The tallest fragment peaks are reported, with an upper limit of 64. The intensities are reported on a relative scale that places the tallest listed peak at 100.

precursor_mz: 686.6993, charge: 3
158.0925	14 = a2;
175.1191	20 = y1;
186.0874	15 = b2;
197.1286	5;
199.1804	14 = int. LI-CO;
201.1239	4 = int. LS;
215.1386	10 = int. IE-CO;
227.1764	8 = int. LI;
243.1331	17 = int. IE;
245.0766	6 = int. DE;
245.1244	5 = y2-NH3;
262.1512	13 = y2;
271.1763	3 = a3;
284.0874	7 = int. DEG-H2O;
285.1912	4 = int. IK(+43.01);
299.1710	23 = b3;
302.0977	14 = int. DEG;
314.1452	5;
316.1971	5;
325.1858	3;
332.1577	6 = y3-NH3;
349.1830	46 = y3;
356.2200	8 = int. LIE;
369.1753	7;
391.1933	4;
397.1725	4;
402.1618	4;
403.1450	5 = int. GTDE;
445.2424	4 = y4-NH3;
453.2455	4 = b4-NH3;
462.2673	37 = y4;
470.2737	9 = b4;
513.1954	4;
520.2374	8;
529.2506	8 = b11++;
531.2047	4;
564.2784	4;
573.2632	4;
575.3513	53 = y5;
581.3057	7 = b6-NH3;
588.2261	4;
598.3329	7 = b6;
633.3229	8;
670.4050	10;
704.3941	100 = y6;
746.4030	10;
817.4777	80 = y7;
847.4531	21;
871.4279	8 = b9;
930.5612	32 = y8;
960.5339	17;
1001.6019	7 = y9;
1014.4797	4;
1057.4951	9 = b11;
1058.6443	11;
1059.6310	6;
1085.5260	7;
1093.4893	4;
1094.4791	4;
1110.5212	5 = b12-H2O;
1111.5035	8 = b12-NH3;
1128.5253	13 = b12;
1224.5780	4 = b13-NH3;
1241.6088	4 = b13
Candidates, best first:
- NAIK(+43.01)GAGTDEGALIEILSSR - fairly confident
PTMs: carbamylation on K4; Chemical formula: C86H148N26O32; Error: +0.4 ppm; Bonds covered: 14 of 19; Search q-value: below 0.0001; Protein's organism: Dreissena polymorpha; Observed mass: 2057.076 Da; Residues the ladder does not order: N1-A2, G5-A6, G7-D9, E10-G11

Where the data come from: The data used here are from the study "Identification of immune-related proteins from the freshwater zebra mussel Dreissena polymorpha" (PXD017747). The sample was taken from Dreissena polymorpha. Peptides were produced with trypsin as the protease. MS/MS acquired on Q Exactive HF.